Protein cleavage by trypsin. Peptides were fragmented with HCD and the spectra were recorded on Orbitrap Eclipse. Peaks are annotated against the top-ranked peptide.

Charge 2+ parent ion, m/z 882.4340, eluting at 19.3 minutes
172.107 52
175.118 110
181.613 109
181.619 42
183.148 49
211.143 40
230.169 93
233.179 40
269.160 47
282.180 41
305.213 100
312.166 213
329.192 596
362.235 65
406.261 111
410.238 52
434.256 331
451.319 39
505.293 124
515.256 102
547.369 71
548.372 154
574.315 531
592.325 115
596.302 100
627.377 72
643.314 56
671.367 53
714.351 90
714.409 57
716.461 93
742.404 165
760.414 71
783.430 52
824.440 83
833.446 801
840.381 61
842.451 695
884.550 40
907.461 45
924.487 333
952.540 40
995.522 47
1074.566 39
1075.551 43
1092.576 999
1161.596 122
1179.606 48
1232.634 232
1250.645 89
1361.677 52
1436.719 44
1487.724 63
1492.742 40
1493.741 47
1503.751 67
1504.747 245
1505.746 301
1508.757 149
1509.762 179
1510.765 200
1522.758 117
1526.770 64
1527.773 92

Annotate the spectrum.
175.12 y1 +R; 329.19 y3 +PG; 515.26 y5 +GE; 643.31 y6 +Q; 714.35 y7 +A; 924.49 y9 +PL; 995.52 y10 +A; 1092.58 y11 +P; 434.26 b1 +(tmtpro)-E; 505.29 b2 +A; 840.38 b5 +S(ph)PA; 312.17 y3-NH3; 907.46 y9-NH3; 1074.57 y11-H2O; 1075.55 y11-NH3; 1161.60 y12-H3PO4; 1232.63 y13-H3PO4; 574.32 b3-H3PO4; 671.37 b4-H3PO4; 742.40 b5-H3PO4; 952.54 b7-H3PO4; 406.26 a1; 833.45 prec-H3PO4^2; 183.15 internal-PL-CO; 211.14 internal-PL; 282.18 internal-APL; 410.24 internal-PLAQ; 596.30 internal-PLAQGE; 305.21 intact tag

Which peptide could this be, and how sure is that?
(tmtpro)-EAS(ph)PAPLAQGEPGR
How sure: confident

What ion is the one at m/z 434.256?
Identity of m/z 434.256: b1 - the first residue (E), charge 1+.

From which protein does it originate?
PHD and RING finger domain-containing protein 1 (PHRF1, Q9P1Y6), residues 1200 to 1213.

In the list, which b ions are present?
b1, b2 and b5.